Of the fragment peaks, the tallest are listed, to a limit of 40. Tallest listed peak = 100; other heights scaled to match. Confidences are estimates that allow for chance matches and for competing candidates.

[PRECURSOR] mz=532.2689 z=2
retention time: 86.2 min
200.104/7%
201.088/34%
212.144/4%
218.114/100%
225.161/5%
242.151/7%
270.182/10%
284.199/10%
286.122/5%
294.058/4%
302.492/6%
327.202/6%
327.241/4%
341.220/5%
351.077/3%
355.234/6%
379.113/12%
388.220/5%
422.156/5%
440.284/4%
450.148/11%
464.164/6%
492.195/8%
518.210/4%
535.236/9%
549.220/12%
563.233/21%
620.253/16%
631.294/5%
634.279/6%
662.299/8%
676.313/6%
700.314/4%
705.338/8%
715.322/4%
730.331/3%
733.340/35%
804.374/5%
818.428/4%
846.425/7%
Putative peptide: LAC(cys)GVIGIAQ
Certainty: fairly high, 85%
Close rivals: other, very low, 15%
PTMs: cysteinylation on C3
Chemical formula: C44H78N12O14S2
Calculated mass: 1062.5202 Da
Mass error: +2.9 ppm
Share of listed intensity explained: 74%
Cleavages seen: 5 of 9
Measured neutral mass: 1062.523 Da
Order not shown by the fragments: L1-G4, A9-Q10
Identified fragments: y2 at 218.114 | y4 at 388.220 | b4 at 464.164 | b5 at 563.233 | b6 at 676.313 | b7 at 733.340 | b8 at 846.425 | y2-18 at 200.104 | y2-17 at 201.088 | b7-18 at 715.322 | a5 at 535.236 | a8 at 818.428 | int GIA at 242.151 | int GVI at 270.182 | int IGI at 284.199 | int AC(cys) at 294.058 | int GVIG at 327.202 | int AC(cys)G at 351.077 | int IGIA at 355.234 | int C(cys)GV at 379.113 | int AC(cys)GV at 450.148 | int C(cys)GVI at 492.195

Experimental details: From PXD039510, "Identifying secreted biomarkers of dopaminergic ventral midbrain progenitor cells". Organism(s): Homo sapiens. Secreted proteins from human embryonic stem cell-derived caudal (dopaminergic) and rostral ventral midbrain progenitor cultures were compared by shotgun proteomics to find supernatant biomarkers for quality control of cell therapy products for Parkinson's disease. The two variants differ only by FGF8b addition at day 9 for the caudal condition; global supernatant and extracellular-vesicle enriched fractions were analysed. Experimental condition: method: label-free LC-MS/MS, Q Exactive HF-X. For digestion, trypsin was used. Note that fragmentation was by HCD.